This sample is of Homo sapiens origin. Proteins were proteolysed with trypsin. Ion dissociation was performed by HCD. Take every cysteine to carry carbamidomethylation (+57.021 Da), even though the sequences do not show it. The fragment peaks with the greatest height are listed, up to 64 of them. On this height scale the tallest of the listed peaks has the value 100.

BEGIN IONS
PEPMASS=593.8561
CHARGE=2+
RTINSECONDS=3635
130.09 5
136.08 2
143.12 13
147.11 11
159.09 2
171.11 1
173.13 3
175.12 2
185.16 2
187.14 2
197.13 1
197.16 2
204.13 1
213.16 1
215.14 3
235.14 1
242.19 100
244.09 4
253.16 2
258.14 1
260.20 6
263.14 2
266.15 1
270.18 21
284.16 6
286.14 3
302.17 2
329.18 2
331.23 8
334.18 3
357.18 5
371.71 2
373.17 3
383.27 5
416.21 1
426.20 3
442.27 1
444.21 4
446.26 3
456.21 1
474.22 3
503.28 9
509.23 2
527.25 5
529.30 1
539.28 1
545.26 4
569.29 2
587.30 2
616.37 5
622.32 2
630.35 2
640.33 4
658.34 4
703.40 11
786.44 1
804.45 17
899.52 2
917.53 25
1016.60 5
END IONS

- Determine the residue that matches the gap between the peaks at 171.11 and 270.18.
  Here the gap is 99.07, a match for valine (V) with its residue mass of 99.07.

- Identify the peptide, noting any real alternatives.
  - [Acetyl]-KVLTSLGDAIK (99%)

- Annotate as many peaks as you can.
  130.09 is y1-NH3; 143.12 is a1; 147.11 is y1; 171.11 is b1; 185.16 is int(VL-CO); 187.14 is int(LT-CO); 197.13 is int(LT-H2O); 213.16 is int(VL); 215.14 is int(LT); 242.19 is a2; 244.09 is int(GDA); 253.16 is b2-NH3; 258.14 is int(SLG); 260.20 is y2; 270.18 is b2; 284.16 is int(LTS-H2O); 286.14 is int(LGD); 302.17 is int(LTS); 331.23 is y3; 357.18 is int(LGDA); 373.17 is int(SLGD); 383.27 is b3; 446.26 is y4; 503.28 is y5; 616.37 is y6; 703.40 is y7; 786.44 is y8-H2O; 804.45 is y8; 899.52 is y9-H2O; 917.53 is y9; 1016.60 is y10

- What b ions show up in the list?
  b1, b2 and b3.

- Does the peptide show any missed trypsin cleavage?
  1; cleavage was missed after K1.

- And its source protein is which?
  Hemoglobin subunit gamma-2 (HBG2, P69892), residues 67 to 77.